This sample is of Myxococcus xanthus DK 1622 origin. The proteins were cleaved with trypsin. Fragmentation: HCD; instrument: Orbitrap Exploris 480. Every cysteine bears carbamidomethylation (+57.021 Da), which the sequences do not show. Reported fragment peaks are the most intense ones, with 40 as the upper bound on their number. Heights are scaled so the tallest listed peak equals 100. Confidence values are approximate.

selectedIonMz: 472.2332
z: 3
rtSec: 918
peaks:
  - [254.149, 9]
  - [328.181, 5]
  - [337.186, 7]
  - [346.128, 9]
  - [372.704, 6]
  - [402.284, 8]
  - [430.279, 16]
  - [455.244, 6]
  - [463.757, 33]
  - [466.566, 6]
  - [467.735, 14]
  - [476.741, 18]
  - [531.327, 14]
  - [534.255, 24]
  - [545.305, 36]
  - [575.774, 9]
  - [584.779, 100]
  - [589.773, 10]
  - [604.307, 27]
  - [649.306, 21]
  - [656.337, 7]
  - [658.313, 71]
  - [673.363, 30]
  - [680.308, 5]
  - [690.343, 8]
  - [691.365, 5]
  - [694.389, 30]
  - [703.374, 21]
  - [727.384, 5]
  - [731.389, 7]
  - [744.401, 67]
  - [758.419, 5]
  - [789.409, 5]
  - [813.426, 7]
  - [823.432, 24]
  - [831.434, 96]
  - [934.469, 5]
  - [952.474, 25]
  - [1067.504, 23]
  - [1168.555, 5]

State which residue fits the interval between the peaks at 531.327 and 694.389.
Observed 163.062, residue mass 163.063, matched to tyrosine (Y).

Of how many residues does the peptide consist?
The peptide has 11 residues.

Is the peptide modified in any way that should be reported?
Negative.

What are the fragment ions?
y_3 +RVK 402.284
y_4 +E 531.327
y_5 +Y 694.389
y_6 +E 823.432
y_7 +E 952.474
y_7++ 476.741
y_8 +D 1067.504
y_8++ 534.255
y_9 +T 1168.555
y_9++ 584.779
y_10++ +F 658.313
y_7-H2O 934.469
y_7-H2O++ 467.735
y_9-H2O++ 575.774
y_10-H2O++ 649.306

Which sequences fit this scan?
VFTDEEYERVK (prob. 99%)

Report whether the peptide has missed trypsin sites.
Count: 1. Location: after R9.

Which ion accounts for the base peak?
The ion observed at m/z 584.779 is y_9++. It represents the last 9 residues (TDEEYERVK), charge 2+.